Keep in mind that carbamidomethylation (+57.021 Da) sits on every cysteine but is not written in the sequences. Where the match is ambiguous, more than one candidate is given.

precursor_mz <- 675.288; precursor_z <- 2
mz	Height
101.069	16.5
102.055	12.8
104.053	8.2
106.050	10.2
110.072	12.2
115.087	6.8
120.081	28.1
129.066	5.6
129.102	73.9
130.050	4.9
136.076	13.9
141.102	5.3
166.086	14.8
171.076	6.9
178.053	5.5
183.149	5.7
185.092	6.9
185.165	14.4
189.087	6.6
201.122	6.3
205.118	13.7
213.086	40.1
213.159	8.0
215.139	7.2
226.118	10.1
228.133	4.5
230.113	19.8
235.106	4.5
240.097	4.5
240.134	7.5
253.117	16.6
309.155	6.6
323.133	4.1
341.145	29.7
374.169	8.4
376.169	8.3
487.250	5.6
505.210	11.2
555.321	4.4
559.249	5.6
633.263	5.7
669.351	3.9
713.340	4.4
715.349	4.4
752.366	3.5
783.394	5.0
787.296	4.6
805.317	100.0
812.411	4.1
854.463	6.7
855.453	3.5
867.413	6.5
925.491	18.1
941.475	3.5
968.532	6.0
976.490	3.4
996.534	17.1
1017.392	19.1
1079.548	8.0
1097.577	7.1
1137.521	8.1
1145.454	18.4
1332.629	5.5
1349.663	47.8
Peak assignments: {"106.050": "y_1 +S", "205.118": "y_2 +V", "376.169": "b_3 +MPF", "505.210": "b_4 +E", "633.263": "b_6 +GA", "805.317": "b_8 +GD", "1017.392": "b_10 +PD", "1145.454": "b_11 +Q", "787.296": "b_8-H2O", "341.145": "int. PDQ", "374.169": "int. PFE", "559.249": "int. PFEGAG", "102.055": "immonium E", "104.053": "immonium M", "120.081": "immonium F"}
Proposed peptide: MPFEGAGDPDQVS [99%]
Formula: C57H84N14O22S; Theoretical neutral mass: 1348.5605 Da; Backbone bonds with an ion: 7 of 12; Organism: Mus musculus; Observed mass: 1348.561 Da; Stretches of unproven order: M1-F3, G5-A6, G7-D8, P9-D10

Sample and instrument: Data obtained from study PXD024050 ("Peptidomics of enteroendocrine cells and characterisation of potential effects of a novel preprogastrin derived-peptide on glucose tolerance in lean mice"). The biological source of the sample is Mus musculus. Protease treatment was omitted before the peptides were measured. Acquired on Q Exactive.